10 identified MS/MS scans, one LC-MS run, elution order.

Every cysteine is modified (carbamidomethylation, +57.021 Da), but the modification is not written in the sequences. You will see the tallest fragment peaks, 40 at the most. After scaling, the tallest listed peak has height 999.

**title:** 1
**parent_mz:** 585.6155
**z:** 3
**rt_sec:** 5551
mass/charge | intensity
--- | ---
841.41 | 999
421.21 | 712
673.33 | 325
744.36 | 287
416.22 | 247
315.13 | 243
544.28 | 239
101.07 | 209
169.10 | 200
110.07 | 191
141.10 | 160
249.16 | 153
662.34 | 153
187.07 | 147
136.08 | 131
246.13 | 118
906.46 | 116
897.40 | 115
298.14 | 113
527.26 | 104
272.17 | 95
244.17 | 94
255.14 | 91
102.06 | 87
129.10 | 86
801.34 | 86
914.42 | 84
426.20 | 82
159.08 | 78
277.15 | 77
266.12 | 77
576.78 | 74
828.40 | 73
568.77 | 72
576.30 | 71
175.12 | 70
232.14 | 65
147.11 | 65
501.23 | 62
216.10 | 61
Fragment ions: 175.12 is y1; 272.17 is y2; 416.22 is y4; 544.28 is y5; 673.33 is y6; 744.36 is y7; 841.41 is y8; 421.21 is y8 2+; 187.07 is b2; 315.13 is b3; 501.23 is b5; 801.34 is b8; 914.42 is b9; 255.14 is y2-NH3; 527.26 is y5-NH3; 897.40 is b9-NH3; 159.08 is a2; 141.10 is int PA-CO; 169.10 is int PA; 216.10 is int SQ; 298.14 is int PAE; 426.20 is int PAEQ; 101.07 is immonium Q; 102.06 is immonium E
Call: GEQVSQN(deam)GLPAEQGSPR (prob. 90%); or GEQVSQ(deam)NGLPAEQGSPR (prob. 10%)
Elemental formula: C71H115N23O29; Mass error: +0.9 ppm; Matched intensity: 75%; Organism: Homo sapiens

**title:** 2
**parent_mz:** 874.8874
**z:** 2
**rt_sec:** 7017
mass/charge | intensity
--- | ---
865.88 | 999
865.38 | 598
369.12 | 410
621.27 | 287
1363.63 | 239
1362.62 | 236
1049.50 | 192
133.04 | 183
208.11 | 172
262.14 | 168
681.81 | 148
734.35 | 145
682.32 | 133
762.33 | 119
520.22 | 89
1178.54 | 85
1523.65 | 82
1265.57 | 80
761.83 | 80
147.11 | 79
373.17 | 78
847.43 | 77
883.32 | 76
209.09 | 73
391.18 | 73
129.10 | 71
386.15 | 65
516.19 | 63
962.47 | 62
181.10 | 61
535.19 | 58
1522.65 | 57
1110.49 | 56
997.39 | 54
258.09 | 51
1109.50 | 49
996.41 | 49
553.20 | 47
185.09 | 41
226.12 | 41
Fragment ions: 147.11 is y1; 262.14 is y2; 391.18 is y3; 520.22 is y4; 621.27 is y5; 734.35 is y6; 847.43 is y7; 962.47 is y8; 1049.50 is y9; 1178.54 is y10; 1265.57 is y11; 1362.62 is y12; 681.81 is y12 2+; 1522.65 is y13; 761.83 is y13 2+; 226.12 is b2; 386.15 is b3; 129.10 is y1-H2O; 373.17 is y3-H2O; 208.11 is b2-H2O; 209.09 is b2-NH3; 369.12 is b3-NH3; 553.20 is b5-NH3; 883.32 is b8-H2O; 996.41 is b9-H2O; 997.39 is b9-NH3; 1109.50 is b10-H2O; 865.38 is precursor-H2O 2+; 185.09 is int PS; 258.09 is int PC; 516.19 is int PSESD; 133.04 is immonium C(cam); 762.33 is y13 2+ M+1; 865.88 is precursor-H2O 2+ M+1; 1110.49 is b10-H2O M+1; 1363.63 is y12 M+1; 1523.65 is y13 M+1
Call: QPCPSESDIITEEDK with an M+1 precursor (prob. 90%)
Elemental formula: C71H114N18O31S; Matched intensity: 96%; Organism: Homo sapiens

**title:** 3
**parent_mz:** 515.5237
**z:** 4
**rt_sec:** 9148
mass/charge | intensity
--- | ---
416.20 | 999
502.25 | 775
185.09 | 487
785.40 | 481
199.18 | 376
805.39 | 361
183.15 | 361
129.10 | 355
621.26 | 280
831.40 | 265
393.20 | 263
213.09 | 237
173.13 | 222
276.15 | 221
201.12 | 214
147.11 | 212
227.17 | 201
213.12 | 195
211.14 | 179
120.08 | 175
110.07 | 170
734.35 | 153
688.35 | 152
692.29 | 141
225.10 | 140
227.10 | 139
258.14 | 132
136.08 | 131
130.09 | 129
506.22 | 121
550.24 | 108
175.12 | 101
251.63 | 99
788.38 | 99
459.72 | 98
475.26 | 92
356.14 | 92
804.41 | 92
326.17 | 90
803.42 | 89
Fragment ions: 147.11 is y1; 276.15 is y2; 502.25 is y4; 251.63 is y4 2+; 688.35 is y6; 785.40 is y7; 393.20 is y7 2+; 213.09 is b2; 326.17 is b3; 129.10 is y1-H2O; 130.09 is y1-NH3; 258.14 is y2-H2O; 459.72 is b9-H2O 2+; 185.09 is a2; 356.14 is int PEE; 110.07 is immonium H
Call: DPLSAN(deam)HSLKPLPSVPEEK (prob. 90%)
Elemental formula: C91H147N23O31; Mass error: +1.1 ppm; Matched intensity: 43%; Organism: Homo sapiens

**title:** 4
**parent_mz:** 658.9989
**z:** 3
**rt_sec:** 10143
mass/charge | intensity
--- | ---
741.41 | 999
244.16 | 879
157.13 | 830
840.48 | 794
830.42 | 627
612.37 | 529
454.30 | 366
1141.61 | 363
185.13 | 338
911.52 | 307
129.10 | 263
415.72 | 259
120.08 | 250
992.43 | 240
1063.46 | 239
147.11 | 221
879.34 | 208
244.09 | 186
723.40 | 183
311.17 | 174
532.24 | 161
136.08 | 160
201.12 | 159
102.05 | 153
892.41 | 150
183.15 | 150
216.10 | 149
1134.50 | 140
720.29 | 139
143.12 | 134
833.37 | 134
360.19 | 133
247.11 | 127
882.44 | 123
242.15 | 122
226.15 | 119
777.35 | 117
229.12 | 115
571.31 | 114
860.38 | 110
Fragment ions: 147.11 is y1; 244.16 is y2; 454.30 is y4; 612.37 is y6; 741.41 is y7; 840.48 is y8; 911.52 is y9; 185.13 is b2; 242.15 is b3; 992.43 is b10; 1063.46 is b11; 1134.50 is b12; 129.10 is y1-H2O; 226.15 is y2-H2O; 723.40 is y7-H2O; 860.38 is b9-H2O; 157.13 is a2; 201.12 is int VE-CO; 216.10 is int TN; 229.12 is int VE; 244.09 is int GGE; 102.05 is immonium E; 120.08 is immonium F
Call: AIGGEFSDTNAAVEGTPLPK with an M+1 precursor (prob. 90%)
Elemental formula: C86H136N22O31; Matched intensity: 70%; Organism: Homo sapiens

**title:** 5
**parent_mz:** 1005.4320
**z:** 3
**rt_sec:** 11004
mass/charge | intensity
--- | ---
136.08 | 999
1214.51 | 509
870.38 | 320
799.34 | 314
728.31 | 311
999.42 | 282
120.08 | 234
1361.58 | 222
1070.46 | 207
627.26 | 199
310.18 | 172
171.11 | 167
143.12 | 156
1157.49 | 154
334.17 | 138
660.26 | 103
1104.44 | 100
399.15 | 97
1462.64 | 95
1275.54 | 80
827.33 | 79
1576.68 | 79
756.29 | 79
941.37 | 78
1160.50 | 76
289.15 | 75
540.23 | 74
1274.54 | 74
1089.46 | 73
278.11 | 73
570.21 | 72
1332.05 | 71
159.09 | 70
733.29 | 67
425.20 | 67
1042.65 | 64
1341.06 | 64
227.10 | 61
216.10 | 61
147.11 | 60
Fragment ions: 147.11 is y1; 310.18 is y2; 425.20 is y3; 540.23 is y4; 627.26 is y5; 728.31 is y6; 799.34 is y7; 870.38 is y8; 999.42 is y9; 1070.46 is y10; 1157.49 is y11; 1214.51 is y12; 1361.58 is y13; 1576.68 is y15; 171.11 is b2; 334.17 is b3; 1089.46 is b10; 1160.50 is b11; 1274.54 is b12; 1332.05 is y25-NH3 2+; 143.12 is a2; 216.10 is int NT; 227.10 is int PE; 278.11 is int NY; 399.15 is int PEGD; 570.21 is int PEGDGN; 120.08 is immonium F; 136.08 is immonium Y; 159.09 is immonium W; 1275.54 is b12 M+1
Call: AVYPEGDGNWANYNTFGSAEAATSDDYK with an M+1 precursor (prob. 90%)
Elemental formula: C132H181N33O49; Matched intensity: 87%; Organism: Homo sapiens

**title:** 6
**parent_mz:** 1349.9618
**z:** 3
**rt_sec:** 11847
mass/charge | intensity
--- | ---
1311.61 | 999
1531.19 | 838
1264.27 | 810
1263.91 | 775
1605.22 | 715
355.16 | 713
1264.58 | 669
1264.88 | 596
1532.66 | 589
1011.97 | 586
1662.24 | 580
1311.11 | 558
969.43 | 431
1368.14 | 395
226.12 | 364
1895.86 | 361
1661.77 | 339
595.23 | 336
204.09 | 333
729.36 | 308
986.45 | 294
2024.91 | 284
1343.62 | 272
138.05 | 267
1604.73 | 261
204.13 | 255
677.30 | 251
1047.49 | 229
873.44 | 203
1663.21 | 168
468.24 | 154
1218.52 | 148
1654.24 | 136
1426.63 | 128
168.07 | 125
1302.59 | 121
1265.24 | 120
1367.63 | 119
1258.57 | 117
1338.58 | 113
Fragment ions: 204.13 is y2; 677.30 is y6; 873.44 is y8; 1218.52 is y11; 1011.97 is y18 2+; 1047.49 is y19 2+; 1311.11 is y25 2+; 1367.63 is y26 2+; 1531.19 is y29 2+; 1604.73 is y30 2+; 1661.77 is y31 2+; 1263.91 is y35 3+; 355.16 is b3; 986.45 is b8; 1426.63 is b12; 2024.91 is b19; 1338.58 is y12-NH3; 1302.59 is y25-NH3 2+; 595.23 is b5-NH3; 969.43 is b8-NH3; 1343.62 is precursor-H2O 3+; 226.12 is int PQ; 468.24 is int PQEI; 729.36 is int PQEINF; 1311.61 is y25 2+ M+1; 1368.14 is y26 2+ M+1; 1605.22 is y30 2+ M+1
Call: QEPQEINFPDDLPGSNTAAPVQETLHGCQPVTQEDGK with an M+1 precursor (prob. 90%)
Elemental formula: C171H264N48O64S; Matched intensity: 68%; Organism: Homo sapiens

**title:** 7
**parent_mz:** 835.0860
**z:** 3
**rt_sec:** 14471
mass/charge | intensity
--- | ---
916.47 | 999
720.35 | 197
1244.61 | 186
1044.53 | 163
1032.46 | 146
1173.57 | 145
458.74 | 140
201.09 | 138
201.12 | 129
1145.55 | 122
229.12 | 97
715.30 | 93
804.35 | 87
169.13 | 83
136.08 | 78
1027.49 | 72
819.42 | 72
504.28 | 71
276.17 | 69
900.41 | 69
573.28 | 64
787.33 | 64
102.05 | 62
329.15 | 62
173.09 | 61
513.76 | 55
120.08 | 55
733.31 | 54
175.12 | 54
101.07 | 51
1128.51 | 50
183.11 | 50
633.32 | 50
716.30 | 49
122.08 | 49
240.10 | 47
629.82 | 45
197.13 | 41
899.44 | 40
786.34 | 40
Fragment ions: 175.12 is y1; 276.17 is y2; 504.28 is y4; 633.32 is y5; 720.35 is y6; 819.42 is y7; 916.47 is y8; 458.74 is y8 2+; 1044.53 is y9; 1173.57 is y10; 1244.61 is y11; 229.12 is b2; 733.31 is b6; 804.35 is b7; 1032.46 is b9; 1145.55 is b10; 1027.49 is y9-NH3; 513.76 is y9-H2O 2+; 715.30 is b6-H2O; 786.34 is b7-H2O; 787.33 is b7-NH3; 900.41 is b8-NH3; 1128.51 is b10-NH3; 102.05 is a1; 201.12 is a2; 169.13 is int PV-CO; 173.09 is int AE-CO; 197.13 is int PV; 201.09 is int AE; 329.15 is int AEQ; 101.07 is immonium Q; 120.08 is immonium F
Call: EVNENFAIDLIAEQPVSEVETR with an M+1 precursor (prob. 90%)
Elemental formula: C108H172N28O40; Matched intensity: 90%; Organism: Homo sapiens

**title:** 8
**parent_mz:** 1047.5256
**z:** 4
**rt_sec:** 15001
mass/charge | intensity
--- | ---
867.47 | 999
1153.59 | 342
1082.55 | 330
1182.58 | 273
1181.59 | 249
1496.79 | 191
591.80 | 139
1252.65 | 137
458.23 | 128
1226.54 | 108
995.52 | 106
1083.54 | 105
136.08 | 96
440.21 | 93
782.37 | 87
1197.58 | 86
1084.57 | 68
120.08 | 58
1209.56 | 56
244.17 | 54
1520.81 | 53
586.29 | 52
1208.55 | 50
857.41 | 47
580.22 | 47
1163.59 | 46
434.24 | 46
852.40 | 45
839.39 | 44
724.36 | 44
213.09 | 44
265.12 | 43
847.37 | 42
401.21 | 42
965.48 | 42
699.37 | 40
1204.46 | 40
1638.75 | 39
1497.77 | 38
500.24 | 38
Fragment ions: 401.21 is y3; 458.23 is y4; 586.29 is y5; 699.37 is y6; 867.47 is y8; 434.24 is y8 2+; 995.52 is y9; 1082.55 is y10; 1153.59 is y11; 1252.65 is y12; 1496.79 is y14; 265.12 is b2; 857.41 is b8; 1638.75 is b16; 782.37 is b7-H2O; 839.39 is b8-H2O; 1208.55 is b12-H2O; 1209.56 is b12-NH3; 213.09 is int DP; 440.21 is int PDVQ; 136.08 is immonium Y
Call: YTLSYTAGPQGSPLSDPDVQITGNNIMLVASQPALQGPER with an M+1 precursor (prob. 90%)
Elemental formula: C182H289N49O62S; Matched intensity: 66%; Organism: Homo sapiens

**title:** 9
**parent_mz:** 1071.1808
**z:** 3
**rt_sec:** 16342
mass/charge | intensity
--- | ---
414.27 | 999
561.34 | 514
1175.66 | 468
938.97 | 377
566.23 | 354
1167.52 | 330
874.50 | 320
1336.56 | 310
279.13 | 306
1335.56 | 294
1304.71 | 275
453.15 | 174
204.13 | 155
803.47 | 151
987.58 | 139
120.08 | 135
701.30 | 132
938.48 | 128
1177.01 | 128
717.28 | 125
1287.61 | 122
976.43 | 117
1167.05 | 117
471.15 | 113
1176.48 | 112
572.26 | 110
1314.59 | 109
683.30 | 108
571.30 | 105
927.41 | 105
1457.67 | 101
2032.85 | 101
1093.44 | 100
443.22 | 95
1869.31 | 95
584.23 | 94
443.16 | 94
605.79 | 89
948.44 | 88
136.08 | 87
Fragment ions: 204.13 is y2; 414.27 is y4; 561.34 is y5; 803.47 is y7; 874.50 is y8; 987.58 is y9; 1175.66 is y11; 1304.71 is y12; 938.48 is y17 2+; 572.26 is b5; 701.30 is b6; 976.43 is b8; 1335.56 is b12; 683.30 is b6-H2O; 120.08 is immonium F; 1336.56 is b12 M+1
Call: EADQKEQFSQGSPSNCLETSLAEIFPLGK with an M+1 precursor (prob. 90%)
Elemental formula: C138H216N36O50S; Matched intensity: 55%; Organism: Homo sapiens

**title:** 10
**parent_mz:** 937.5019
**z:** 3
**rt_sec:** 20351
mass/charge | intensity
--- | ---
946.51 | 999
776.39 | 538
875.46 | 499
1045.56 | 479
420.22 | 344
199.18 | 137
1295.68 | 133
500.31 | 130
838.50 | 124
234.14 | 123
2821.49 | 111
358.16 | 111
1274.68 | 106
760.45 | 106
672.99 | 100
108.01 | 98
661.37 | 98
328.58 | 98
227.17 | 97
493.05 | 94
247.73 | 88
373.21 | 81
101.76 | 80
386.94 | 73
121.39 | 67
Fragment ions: 234.14 is y2; 420.22 is y3; 661.37 is y5; 776.39 is y6; 875.46 is y7; 946.51 is y8; 1045.56 is y9; 227.17 is b2; 500.31 is b5; 838.50 is b8; 1295.68 is b12; 199.18 is a2; 358.16 is int LED
Call: ILSVSPIQAEQELEDLVAVDLQWSK (prob. 90%)
Elemental formula: C126H204N30O42; Mass error: +3.2 ppm; Matched intensity: 78%; Organism: Homo sapiens

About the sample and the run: The biological source of the sample is Homo sapiens. The digesting enzyme was trypsin. The peptide ions were fragmented by HCD.